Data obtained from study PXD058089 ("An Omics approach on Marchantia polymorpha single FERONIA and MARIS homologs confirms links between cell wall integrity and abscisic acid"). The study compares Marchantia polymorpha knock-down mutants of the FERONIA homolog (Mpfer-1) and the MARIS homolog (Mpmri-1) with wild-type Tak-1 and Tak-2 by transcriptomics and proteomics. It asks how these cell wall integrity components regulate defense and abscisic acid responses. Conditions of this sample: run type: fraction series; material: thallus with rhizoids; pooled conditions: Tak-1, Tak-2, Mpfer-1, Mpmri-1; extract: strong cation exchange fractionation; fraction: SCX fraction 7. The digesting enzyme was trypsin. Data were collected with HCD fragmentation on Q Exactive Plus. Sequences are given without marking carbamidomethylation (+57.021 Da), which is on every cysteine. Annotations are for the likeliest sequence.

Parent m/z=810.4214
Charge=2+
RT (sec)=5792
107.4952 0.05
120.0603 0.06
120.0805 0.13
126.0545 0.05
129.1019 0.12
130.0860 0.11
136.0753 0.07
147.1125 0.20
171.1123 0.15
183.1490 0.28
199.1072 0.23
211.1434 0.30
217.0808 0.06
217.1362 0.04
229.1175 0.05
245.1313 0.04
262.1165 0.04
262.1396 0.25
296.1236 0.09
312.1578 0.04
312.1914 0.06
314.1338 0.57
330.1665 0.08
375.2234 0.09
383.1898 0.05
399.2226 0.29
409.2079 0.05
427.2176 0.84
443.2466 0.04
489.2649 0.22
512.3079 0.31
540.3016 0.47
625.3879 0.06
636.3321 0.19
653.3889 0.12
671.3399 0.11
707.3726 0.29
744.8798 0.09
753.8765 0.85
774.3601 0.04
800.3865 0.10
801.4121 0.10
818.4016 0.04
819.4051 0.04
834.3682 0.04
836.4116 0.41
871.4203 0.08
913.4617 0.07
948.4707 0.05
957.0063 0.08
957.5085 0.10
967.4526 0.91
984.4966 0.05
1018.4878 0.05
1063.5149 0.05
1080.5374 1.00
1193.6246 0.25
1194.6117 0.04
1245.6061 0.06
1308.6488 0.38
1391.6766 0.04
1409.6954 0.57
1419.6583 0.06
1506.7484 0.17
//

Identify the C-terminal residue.
Lysine, symbol K.

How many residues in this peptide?
14 residues.

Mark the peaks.
147.1125: y1 +K
262.1396: y2 +D
375.2234: y3 +L
489.2649: y4 +N
636.3321: y5 +F
707.3726: y6 +A
836.4116: y7 +E
967.4526: y8 +M
1080.5374: y9 +L
1193.6246: y10 +I
1308.6488: y11 +D
1409.6954: y12 +T
1506.7484: y13 +P
753.8765: y13²⁺
211.1434: b2 +IP
312.1914: b3 +T
427.2176: b4 +D
540.3016: b5 +I
653.3889: b6 +L
913.4617: b8 +ME
984.4966: b9 +A
1245.6061: b11 +FN
129.1019: y1-H2O
130.0860: y1-NH3
818.4016: y7-H2O
1063.5149: y9-NH3
1391.6766: y12-H2O
409.2079: b4-H2O
183.1490: a2
399.2226: a4
512.3079: a5
625.3879: a6
801.4121: parent-H2O²⁺
171.1123: int PT-CO
199.1072: int PT
217.0808: int TD
217.1362: int LM-CO
229.1175: int DI
245.1313: int LM
262.1165: int FN
296.1236: int PTD-H2O
314.1338: int PTD
330.1665: int TDI
443.2466: int TDIL
671.3399: int PTDILM
120.0805: imm F

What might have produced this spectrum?
IPTDILMEAFNLDK (0.99)

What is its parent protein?
Germin-like protein (AXG93_2175s1920, A0A176W6C2), residues 177 to 190.

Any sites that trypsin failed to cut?
No missed sites.

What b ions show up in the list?
b2, b3, b4, b5, b6, b8, b9 and b11.

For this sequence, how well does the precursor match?
Calc. m/z 810.4211, error +0.4 ppm.